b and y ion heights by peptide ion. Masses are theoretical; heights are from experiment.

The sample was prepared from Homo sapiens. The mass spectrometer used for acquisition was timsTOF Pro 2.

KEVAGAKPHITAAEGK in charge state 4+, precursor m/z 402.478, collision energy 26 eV
333.177	78	y3
357.213	67	b3
404.214	31	y4
413.725	75	y8++
428.250	55	b4
459.761	67	b9++
475.251	24	y5
556.309	40	b6
576.299	100	y6
689.383	52	y7
923.495	26	y9

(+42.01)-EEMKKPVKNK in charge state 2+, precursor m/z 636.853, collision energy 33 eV
261.156	30	y2
389.251	17	y3
488.319	54	y4
585.372	16	y5
688.333	6	b5
785.386	100	b6
884.455	23	b7
1012.550	41	b8

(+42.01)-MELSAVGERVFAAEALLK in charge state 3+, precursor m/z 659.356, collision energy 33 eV
303.101	40	b2
373.281	17	y3
416.185	18	b3
503.217	31	b4
559.340	38	y10++
573.361	7	y5
623.861	30	y11++
644.398	23	y6
652.372	100	y12++
701.906	38	y13++
715.435	28	y7
737.425	31	y14++
780.941	63	y15++
837.483	86	y16++
862.503	28	y8
902.004	17	y17++
961.572	3	y9

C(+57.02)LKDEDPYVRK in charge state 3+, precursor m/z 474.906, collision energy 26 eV
274.122	77	b2
331.703	100	y5++
381.160	56	b6++
402.217	47	b3
402.282	63	y3
453.738	69	y7++
517.244	56	b4
565.346	99	y4
575.299	38	y9++
631.841	96	y10++
646.286	73	b5
662.398	72	y5
761.313	63	b6
777.425	86	y6
858.366	46	b7
906.468	72	y7
1021.495	52	y8